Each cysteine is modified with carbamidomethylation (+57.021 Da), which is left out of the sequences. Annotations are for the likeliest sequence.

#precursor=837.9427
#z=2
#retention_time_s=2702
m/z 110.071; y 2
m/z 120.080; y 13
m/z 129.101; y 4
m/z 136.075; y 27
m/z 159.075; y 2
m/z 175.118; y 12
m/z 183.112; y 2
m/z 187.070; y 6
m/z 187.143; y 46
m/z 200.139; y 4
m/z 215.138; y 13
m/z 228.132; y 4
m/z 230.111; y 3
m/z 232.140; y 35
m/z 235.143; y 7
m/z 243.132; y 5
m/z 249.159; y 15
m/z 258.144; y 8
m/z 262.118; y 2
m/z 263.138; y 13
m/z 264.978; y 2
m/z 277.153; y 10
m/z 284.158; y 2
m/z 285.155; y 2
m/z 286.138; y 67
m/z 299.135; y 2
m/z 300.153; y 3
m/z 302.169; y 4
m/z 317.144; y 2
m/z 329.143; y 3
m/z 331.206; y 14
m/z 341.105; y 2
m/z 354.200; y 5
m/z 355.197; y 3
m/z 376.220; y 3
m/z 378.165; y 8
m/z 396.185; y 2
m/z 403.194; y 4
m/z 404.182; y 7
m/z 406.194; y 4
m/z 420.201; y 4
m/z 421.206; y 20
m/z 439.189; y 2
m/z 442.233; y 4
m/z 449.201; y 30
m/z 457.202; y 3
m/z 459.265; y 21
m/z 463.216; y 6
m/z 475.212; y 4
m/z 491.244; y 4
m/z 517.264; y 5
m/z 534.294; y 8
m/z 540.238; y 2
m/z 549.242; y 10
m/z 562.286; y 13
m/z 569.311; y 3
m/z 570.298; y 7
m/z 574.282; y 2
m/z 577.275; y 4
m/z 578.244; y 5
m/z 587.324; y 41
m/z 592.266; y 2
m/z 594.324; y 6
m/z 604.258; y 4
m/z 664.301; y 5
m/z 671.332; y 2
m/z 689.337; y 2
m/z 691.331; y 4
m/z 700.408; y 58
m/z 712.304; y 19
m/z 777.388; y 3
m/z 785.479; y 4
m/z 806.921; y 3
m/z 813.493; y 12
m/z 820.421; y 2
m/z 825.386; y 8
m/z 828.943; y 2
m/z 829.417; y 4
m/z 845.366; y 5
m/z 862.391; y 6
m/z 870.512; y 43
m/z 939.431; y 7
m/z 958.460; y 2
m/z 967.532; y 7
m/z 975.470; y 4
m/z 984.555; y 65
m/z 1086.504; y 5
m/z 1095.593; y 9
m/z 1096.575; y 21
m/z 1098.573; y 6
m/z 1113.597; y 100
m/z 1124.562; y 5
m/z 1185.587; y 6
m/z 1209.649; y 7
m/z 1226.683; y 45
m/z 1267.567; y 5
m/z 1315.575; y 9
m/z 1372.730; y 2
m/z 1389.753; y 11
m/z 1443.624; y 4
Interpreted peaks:
m/z 175.118: y1 +R
m/z 232.140: y2 +G
m/z 331.206: y3 +V
m/z 459.265: y4 +Q
m/z 587.324: y5 +Q
m/z 700.408: y6 +I
m/z 813.493: y7 +I
m/z 870.512: y8 +G
m/z 984.555: y9 +N
m/z 1113.597: y10 +E
m/z 1226.683: y11 +I
m/z 1389.753: y12 +Y
m/z 187.070: b2 +AD
m/z 286.138: b3 +V
m/z 449.201: b4 +Y
m/z 562.286: b5 +I
m/z 691.331: b6 +E
m/z 862.391: b8 +NG
m/z 975.470: b9 +I
m/z 570.298: y5-NH3
m/z 967.532: y9-NH3
m/z 1095.593: y10-H2O
m/z 1096.575: y10-NH3
m/z 1209.649: y11-NH3
m/z 845.366: b8-NH3
m/z 159.075: a2
m/z 258.144: a3
m/z 421.206: a4
m/z 534.294: a5
m/z 828.943: p-H2O++
m/z 200.139: internal QV-CO
m/z 215.138: internal IE-CO
m/z 228.132: internal QV
m/z 235.143: internal VY-CO
m/z 243.132: internal IE
m/z 249.159: internal YI-CO
m/z 263.138: internal VY
m/z 277.153: internal YI
m/z 285.155: internal NGI
m/z 376.220: internal VYI
m/z 378.165: internal DVY
m/z 406.194: internal YIE
m/z 491.244: internal DVYI
m/z 136.075: imm. Y
Interpretation: ADVYIENGIIQQVGR
Probability correct: 0.99
Molecular formula: C73H119N21O24; Error: -1.7 ppm; Explained intensity: 74%; Bond coverage: 13 of 14; Protein's organism: Homo sapiens; Order not fixed by the main ion series: A1-D2

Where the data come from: The sample was obtained from Homo sapiens. The data were collected using HCD fragmentation.